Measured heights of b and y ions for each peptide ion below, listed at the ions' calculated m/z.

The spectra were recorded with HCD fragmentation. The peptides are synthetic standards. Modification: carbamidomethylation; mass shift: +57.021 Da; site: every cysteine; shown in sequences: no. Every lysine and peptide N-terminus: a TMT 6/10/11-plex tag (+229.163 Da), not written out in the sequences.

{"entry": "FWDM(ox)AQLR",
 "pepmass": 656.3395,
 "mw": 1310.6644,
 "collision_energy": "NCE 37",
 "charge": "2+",
 "msms": [[175.119,0.59,"y1"],[288.203,0.08,"y2"],[377.239,0.42,"b1"],[416.262,0.05,"y3"],[487.299,0.19,"y4"],[563.318,0.14,"b2"],[634.334,0.10,"y5"],[678.345,1.00,"b3"],[749.361,0.03,"y6"],[825.380,0.08,"b4"],[896.417,0.07,"b5"],[935.440,0.03,"y7"],[1024.476,0.07,"b6"]]}

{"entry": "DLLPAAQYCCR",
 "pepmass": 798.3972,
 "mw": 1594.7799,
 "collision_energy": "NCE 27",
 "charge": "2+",
 "msms": [[175.119,0.09,"y1"],[335.150,0.03,"y2"],[345.197,0.44,"b1"],[458.281,0.53,"b2"],[495.180,0.03,"y3"],[513.218,0.02,"y8^2"],[571.365,1.00,"b3"],[658.244,0.05,"y4"],[668.418,0.03,"b4"],[739.455,0.08,"b5"],[786.302,0.04,"y5"],[810.492,0.09,"b6"],[857.339,0.05,"y6"],[928.376,0.03,"y7"],[938.551,0.08,"b7"],[1025.429,0.74,"y8"],[1101.614,0.04,"b8"],[1138.513,0.12,"y9"],[1251.597,0.10,"y10"],[1261.645,0.02,"b9"],[1421.675,0.02,"b10"]]}

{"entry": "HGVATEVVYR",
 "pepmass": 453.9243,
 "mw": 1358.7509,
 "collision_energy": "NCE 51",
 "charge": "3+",
 "msms": [[175.119,0.52,"y1"],[184.118,1.00,"b1^2"],[212.629,0.12,"b2^2"],[262.163,0.02,"b3^2"],[338.182,0.16,"y2"],[367.229,0.48,"b1"],[424.251,0.79,"b2"],[437.251,0.14,"y3"],[523.319,0.21,"b3"],[536.319,0.10,"y4"],[594.356,0.05,"b4"],[665.362,0.03,"y5"],[766.409,0.01,"y6"]]}

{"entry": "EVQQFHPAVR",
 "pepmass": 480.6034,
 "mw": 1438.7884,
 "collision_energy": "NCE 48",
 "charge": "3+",
 "msms": [[175.119,0.72,"y1"],[221.642,0.05,"y4^2"],[274.187,0.11,"y2"],[290.172,0.02,"y5^2"],[345.224,0.16,"y3"],[359.213,1.00,"b1"],[442.277,0.84,"y4"],[458.281,0.72,"b2"],[579.336,0.07,"y5"],[586.340,0.51,"b3"],[714.398,0.18,"b4"],[726.405,0.04,"y6"]]}

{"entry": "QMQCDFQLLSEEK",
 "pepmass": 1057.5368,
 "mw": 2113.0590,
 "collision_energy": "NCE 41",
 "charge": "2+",
 "msms": [[358.229,1.00,"b1"],[376.276,0.56,"y1"],[489.269,0.39,"b2"],[505.318,0.20,"y2"],[617.328,0.28,"b3"],[634.361,0.15,"y3"],[721.393,0.24,"y4"],[749.376,0.09,"y10^2"],[834.477,0.15,"y5"],[892.385,0.69,"b5"],[947.561,0.10,"y6"],[1039.454,0.18,"b6"],[1167.512,0.25,"b7"]]}

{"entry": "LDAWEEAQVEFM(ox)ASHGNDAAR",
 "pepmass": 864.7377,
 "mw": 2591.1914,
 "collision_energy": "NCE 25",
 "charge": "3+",
 "msms": [[175.119,0.14,"y1"],[317.193,0.43,"y3"],[414.191,0.14,"y8^2"],[458.281,0.14,"b2"],[596.762,0.29,"y11^2"],[603.284,0.43,"y6"],[661.283,0.14,"y12^2"],[710.817,0.14,"y13^2"],[715.398,0.29,"b4"],[740.343,0.29,"y7"],[827.375,0.43,"y8"],[844.440,1.00,"b5"],[898.413,0.43,"y9"],[973.483,0.29,"b6"],[1044.520,0.29,"b7"],[1138.510,0.29,"b18^2"],[1172.578,0.43,"b8"],[1192.516,0.29,"y11"],[1271.647,0.14,"b9"],[1321.559,0.29,"y12"],[1400.690,0.14,"b10"]]}

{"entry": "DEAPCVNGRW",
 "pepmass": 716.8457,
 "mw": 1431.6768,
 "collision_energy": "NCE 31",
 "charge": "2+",
 "msms": [[205.097,0.11,"y1"],[345.197,0.49,"b1"],[361.198,0.04,"y2"],[418.220,0.09,"y3"],[444.711,0.04,"y7^2"],[474.240,0.77,"b2"],[532.263,0.09,"y4"],[545.277,1.00,"b3"],[614.801,0.79,"b9^2"],[631.331,0.09,"y5"],[642.330,0.07,"b4"],[791.362,0.04,"y6"],[802.360,0.49,"b5"],[888.414,0.86,"y7"],[901.429,0.35,"b6"],[959.452,0.65,"y8"],[1015.472,0.23,"b7"],[1072.493,0.12,"b8"],[1088.494,0.68,"y9"]]}

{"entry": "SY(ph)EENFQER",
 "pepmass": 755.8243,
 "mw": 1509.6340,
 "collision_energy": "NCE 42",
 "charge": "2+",
 "msms": [[175.119,1.00,"y1"],[304.162,0.19,"y2"],[317.202,0.28,"b1"],[432.220,0.14,"y3"],[560.232,0.20,"b2"],[579.289,0.13,"y4"],[689.274,0.28,"b3"],[693.331,0.21,"y5"],[818.317,0.23,"b4"],[822.374,0.11,"y6"],[932.360,0.32,"b5"],[951.417,0.04,"y7"],[1079.428,0.07,"b6"],[1194.446,0.02,"y8"],[1207.487,0.02,"b7"]]}

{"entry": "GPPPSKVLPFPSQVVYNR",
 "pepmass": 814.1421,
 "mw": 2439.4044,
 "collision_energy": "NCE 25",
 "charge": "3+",
 "msms": [[175.119,0.04,"y1"],[287.192,0.13,"b1"],[384.244,0.02,"b2"],[452.225,0.02,"y3"],[481.756,0.02,"y8^2"],[511.824,0.09,"b6^2"],[561.358,0.35,"b7^2"],[603.817,0.02,"y10^2"],[617.900,1.00,"b8^2"],[660.359,0.02,"y11^2"],[666.426,0.03,"b9^2"],[739.960,0.22,"b10^2"],[832.003,0.03,"b12^2"],[896.032,0.02,"b13^2"],[945.566,0.02,"b14^2"],[962.505,0.12,"y8"],[995.101,0.02,"b15^2"],[1029.091,0.02,"y16^2"],[1077.617,0.12,"y17^2"],[1121.708,0.02,"b7"],[1133.654,0.04,"b17^2"],[1206.627,0.27,"y10"],[1234.792,0.02,"b8"],[1319.711,0.04,"y11"]]}

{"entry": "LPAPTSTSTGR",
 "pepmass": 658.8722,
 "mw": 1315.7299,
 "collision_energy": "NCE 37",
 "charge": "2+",
 "msms": [[175.119,0.04,"y1"],[232.140,0.01,"y2"],[333.188,0.01,"y3"],[343.254,0.32,"b1"],[403.704,0.03,"y8^2"],[420.220,0.02,"y4"],[440.307,0.02,"b2"],[511.344,0.09,"b3"],[521.268,0.02,"y5"],[608.300,0.03,"y6"],[709.445,0.01,"b5"],[796.477,0.02,"b6"],[806.400,0.13,"y8"],[877.437,0.07,"y9"],[897.524,0.02,"b7"],[974.490,1.00,"y10"],[984.556,0.01,"b8"]]}

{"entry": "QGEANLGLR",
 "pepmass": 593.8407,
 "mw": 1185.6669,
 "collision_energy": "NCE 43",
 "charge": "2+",
 "msms": [[175.119,1.00,"y1"],[288.203,0.04,"y2"],[345.224,0.10,"y3"],[358.229,0.31,"b1"],[415.250,0.13,"b2"],[458.309,0.10,"y4"],[544.293,0.43,"b3"],[572.352,0.06,"y5"],[615.330,0.27,"b4"],[643.389,0.22,"y6"],[729.373,0.68,"b5"],[772.431,0.04,"y7"],[829.453,0.21,"y8"],[842.457,0.11,"b6"],[899.478,0.18,"b7"]]}

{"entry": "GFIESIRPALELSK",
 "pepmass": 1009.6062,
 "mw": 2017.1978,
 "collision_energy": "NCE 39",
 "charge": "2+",
 "msms": [[287.192,0.40,"b1"],[376.276,1.00,"y1"],[434.260,0.49,"b2"],[463.308,0.44,"y2"],[547.344,0.40,"b3"],[571.858,0.09,"y8^2"],[576.392,0.45,"y3"],[628.400,0.11,"y9^2"],[671.916,0.44,"y10^2"],[676.387,0.54,"b4"],[705.434,0.15,"y4"],[721.914,0.12,"b11^2"],[763.419,0.49,"b5"],[866.514,0.12,"y13^2"],[876.503,0.30,"b6"],[986.608,0.92,"y7"],[1032.604,0.27,"b7"],[1342.826,0.19,"y10"],[1442.820,0.30,"b11"],[1471.868,0.14,"y11"]]}